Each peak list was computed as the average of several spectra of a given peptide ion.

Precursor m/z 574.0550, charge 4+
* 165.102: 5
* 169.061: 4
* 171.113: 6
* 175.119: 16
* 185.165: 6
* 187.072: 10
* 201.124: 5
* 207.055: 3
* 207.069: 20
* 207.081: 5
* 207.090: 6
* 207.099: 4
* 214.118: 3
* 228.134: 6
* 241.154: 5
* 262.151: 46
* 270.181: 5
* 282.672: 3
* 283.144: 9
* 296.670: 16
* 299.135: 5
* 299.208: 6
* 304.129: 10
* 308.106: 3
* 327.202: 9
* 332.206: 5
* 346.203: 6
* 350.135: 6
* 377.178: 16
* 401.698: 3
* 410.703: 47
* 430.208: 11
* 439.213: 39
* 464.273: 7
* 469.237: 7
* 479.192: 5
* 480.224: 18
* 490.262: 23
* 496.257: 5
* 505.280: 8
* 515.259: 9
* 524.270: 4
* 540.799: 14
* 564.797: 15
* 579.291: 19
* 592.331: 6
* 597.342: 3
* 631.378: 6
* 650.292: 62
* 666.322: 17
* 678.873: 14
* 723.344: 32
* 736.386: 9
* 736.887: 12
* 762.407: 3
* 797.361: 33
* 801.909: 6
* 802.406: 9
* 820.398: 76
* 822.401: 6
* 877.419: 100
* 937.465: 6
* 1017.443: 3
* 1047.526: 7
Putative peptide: not identified

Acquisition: Sample species: Escherichia coli. MS2 fragmentation method: HCD.